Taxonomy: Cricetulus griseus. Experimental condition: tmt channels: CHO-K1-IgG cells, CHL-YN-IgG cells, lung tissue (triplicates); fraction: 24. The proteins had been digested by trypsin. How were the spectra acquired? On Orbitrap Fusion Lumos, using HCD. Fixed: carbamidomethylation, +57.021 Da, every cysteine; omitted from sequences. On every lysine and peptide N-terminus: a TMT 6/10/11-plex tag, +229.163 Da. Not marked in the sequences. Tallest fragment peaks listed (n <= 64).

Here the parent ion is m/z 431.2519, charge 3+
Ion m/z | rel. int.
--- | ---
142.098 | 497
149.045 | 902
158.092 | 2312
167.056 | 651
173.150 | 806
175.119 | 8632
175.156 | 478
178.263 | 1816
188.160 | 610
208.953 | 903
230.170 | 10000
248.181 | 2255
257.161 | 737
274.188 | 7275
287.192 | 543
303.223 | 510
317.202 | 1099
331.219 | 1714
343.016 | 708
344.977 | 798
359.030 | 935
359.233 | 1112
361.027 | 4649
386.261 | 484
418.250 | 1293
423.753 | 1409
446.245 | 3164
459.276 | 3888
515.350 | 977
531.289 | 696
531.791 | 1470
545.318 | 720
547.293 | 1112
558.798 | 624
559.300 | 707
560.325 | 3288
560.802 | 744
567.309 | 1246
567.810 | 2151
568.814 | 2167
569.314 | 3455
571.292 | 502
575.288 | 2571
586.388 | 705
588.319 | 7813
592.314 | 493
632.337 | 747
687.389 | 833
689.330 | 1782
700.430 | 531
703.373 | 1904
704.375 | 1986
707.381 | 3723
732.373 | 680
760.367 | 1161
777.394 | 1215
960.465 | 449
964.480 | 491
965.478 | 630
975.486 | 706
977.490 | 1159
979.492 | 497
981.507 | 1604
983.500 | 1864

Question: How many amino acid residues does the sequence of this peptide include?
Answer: The peptide is 7 residues long.

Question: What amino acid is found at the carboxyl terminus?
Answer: R, that is, arginine.

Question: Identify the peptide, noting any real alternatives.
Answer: SEENAKR
Reliability: confident

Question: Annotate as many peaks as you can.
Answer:
| m/z | ion |
|---|---|
| 158.09 | y1-NH3 |
| 175.12 | y1 |
| 230.17 | intact tag |
| 317.20 | b1 |
| 359.23 | y4^2 |
| 418.25 | a2 |
| 423.75 | y5^2 |
| 446.25 | b2 |
| 515.35 | y2-NH3 |
| 547.29 | a3 |
| 575.29 | b3 |
| 586.39 | y3-NH3 |
| 689.33 | b4 |
| 700.43 | y4-NH3 |
| 732.37 | a5 |
| 760.37 | b5 |

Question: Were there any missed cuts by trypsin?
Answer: 1 altogether: after K6.

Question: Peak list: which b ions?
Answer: b1, b2, b3, b4 and b5.

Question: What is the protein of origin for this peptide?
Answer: Rab GTPase-activating protein 1 (Rabgap1, A0A8C2LMG0), residues 788 to 794; the same sequence is also encoded elsewhere (other genes: 1).

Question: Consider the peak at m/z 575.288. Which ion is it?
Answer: m/z 575.288 is due to b3, that is, the first 3 residues (SEE), charge 1+.